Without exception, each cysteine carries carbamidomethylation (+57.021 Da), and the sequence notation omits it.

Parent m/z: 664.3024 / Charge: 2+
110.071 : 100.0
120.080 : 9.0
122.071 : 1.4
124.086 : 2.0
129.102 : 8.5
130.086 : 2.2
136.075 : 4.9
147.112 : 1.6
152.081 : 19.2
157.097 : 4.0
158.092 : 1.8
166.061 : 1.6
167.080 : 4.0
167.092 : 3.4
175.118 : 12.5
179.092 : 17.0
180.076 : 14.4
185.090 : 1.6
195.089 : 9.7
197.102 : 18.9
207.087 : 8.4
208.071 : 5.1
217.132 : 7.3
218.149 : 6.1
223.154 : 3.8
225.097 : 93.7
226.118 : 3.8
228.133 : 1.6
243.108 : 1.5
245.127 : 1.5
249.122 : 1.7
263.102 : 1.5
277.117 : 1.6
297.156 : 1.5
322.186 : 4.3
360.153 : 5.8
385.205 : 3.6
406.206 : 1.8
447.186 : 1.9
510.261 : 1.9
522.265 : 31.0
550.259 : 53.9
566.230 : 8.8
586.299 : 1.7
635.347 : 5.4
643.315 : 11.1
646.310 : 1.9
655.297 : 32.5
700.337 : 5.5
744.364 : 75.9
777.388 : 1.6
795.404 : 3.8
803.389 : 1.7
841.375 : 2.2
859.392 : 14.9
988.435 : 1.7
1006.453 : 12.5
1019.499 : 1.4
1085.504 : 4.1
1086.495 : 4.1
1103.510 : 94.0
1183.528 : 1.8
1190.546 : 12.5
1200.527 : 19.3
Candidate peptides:
1. HSPFDTGYTFR | 99%
Modified residues: none; Monoisotopic mass: 1326.5993 Da; Precursor mass error: -6.8 ppm; Share of listed intensity explained: 70%; Cleavages seen: 9 of 10; Organism: Homo sapiens; Measured neutral mass: 1326.590 Da; Order not shown by the fragments: Y8-T9
Ion assignments:
mz,ion
175.118,y1
322.186,y2
586.299,y4
643.315,y5
744.364,y6
859.392,y7
1006.453,y8
1103.510,y9
1190.546,y10
225.097,b2
158.092,y1-NH3
406.206,y3-NH3
841.375,y7-H2O
1085.504,y9-H2O
1086.495,y9-NH3
207.087,b2-H2O
566.230,b5-H2O
197.102,a2
655.297,precursor-H2O^2
157.097,internal SP-CO
167.080,internal SP-H2O
185.090,internal SP
217.132,internal PF-CO
245.127,internal PF
249.122,internal TF
263.102,internal FD
360.153,internal PFD
447.186,internal SPFD
110.071,imm. H
120.080,imm. F
136.075,imm. Y

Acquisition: Organism: Homo sapiens. Fragment ions were generated by HCD.